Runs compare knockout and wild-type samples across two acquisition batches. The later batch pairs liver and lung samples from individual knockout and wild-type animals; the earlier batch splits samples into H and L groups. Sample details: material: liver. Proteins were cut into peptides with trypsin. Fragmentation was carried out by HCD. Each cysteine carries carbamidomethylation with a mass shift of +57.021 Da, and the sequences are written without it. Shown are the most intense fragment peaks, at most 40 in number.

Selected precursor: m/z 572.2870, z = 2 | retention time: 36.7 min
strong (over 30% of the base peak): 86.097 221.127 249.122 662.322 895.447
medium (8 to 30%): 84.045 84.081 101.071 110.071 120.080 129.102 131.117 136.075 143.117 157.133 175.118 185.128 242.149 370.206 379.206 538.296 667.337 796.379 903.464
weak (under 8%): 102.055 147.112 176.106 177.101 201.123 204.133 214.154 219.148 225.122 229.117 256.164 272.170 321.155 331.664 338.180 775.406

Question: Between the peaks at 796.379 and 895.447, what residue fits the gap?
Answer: The separation is 99.068, consistent with valine (V) at residue mass 99.068.

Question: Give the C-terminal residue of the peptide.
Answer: Arginine [R].

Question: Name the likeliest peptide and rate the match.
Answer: TFVEESIYR [near certain]

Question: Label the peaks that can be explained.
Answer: 84.05 imm. E-H2O | 86.10 imm. L/I | 102.06 imm. E | 120.08 imm. F | 136.08 imm. Y | 175.12 y1 | 201.12 SI internal | 221.13 a2 | 229.12 VE internal | 249.12 b2 | 321.16 y2-NH3 | 338.18 y2 | 538.30 y4 | 667.34 y5 | 796.38 y6 | 895.45 y7

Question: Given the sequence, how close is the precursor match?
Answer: Compared with the calculated m/z (572.2877), the error amounts to -1.2 ppm.